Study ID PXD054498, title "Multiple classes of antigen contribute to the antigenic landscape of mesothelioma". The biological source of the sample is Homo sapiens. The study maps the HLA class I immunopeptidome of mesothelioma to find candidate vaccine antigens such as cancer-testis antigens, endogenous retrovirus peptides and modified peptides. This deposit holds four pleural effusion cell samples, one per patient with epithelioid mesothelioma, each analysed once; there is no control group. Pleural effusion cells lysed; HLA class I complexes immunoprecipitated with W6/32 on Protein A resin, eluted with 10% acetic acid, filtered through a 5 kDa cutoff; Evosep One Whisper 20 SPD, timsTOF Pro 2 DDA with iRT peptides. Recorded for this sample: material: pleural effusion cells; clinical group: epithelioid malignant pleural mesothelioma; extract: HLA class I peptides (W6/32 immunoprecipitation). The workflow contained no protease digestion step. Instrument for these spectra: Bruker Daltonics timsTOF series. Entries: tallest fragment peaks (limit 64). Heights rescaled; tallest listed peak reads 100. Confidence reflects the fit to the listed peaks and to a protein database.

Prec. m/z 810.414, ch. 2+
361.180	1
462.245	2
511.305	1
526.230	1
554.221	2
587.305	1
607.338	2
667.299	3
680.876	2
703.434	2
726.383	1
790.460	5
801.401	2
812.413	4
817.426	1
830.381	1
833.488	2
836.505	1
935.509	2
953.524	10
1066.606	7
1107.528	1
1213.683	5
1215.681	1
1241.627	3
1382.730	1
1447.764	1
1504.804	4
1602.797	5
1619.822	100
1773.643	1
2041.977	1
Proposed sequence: DGSFFLYSKLTVDK [99%]
Chemical formula: C76H114N16O23 | Share of listed intensity explained: 87% | Bond coverage: 9 of 13 | Observed mass: 1618.813 Da | Order not fixed by the main ion series: K9-L10, T11-K14
Explained peaks: 462.25 -> y4; 526.23 -> a5; 554.22 -> b5; 607.34 -> y10++; 667.30 -> b6; 680.88 -> y11++; 703.43 -> y6; 790.46 -> y7; 801.40 -> p-H2O++; 830.38 -> b7; 935.51 -> y8-H2O; 953.52 -> y8; 1066.61 -> y9; 1213.68 -> y10; 1241.63 -> b11-H2O; 1447.76 -> y12; 1504.80 -> y13; 1619.82 -> p